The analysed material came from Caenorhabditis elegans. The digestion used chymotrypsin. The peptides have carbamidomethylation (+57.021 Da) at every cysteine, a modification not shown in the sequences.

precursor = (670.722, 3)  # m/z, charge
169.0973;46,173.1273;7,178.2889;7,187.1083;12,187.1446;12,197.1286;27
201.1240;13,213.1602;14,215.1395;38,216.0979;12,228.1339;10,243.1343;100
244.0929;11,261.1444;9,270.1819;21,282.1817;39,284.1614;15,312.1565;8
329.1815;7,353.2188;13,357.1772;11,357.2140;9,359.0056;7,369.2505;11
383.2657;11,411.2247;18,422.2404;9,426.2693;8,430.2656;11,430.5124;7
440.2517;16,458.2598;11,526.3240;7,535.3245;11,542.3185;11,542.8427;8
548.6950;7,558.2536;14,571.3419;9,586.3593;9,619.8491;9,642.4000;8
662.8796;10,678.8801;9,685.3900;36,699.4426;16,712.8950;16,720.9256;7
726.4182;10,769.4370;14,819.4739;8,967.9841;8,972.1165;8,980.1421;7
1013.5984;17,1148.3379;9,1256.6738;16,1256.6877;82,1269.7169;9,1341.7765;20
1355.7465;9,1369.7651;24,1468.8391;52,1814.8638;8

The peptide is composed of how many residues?
18 amino acid residues.

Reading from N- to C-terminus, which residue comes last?
L/I, leucine or isoleucine.

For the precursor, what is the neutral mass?
Mass (neutral) 2009.144 Da, computed as (m/z − 1.00728) × 3.

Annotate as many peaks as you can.
y2 +EL = 261.14, y5 +PAL = 542.32, b2 +LS = 201.12, b4 +EK = 458.26, b5 +K = 586.36, b6 +I = 699.44, b9 +SQV = 1013.60, b10^2 +Q = 571.34, b11 +D = 1256.69, b12 +I = 1369.77, b12^2 = 685.39, b13 +V = 1468.84, y2-H2O = 243.13, b3-H2O = 312.16, b4-H2O = 440.25, b7-NH3 = 769.44, b11-H2O^2 = 619.85, b13-NH3^2 = 726.42, a2 = 173.13, a4 = 430.27, a12 = 1341.78, int PA = 169.10, int VP = 197.13, int IV = 213.16, int SQ = 216.10, int QV = 228.13, int QD = 244.09, int PAL = 282.18, int ISQ = 329.18, int QDI = 357.18, int PALE = 411.22

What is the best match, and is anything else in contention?
LSEKKISQVQDIVPALEL (high, 99%)

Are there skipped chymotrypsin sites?
Uncut after L1 and L16; total 2.

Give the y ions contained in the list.
y2 and y5.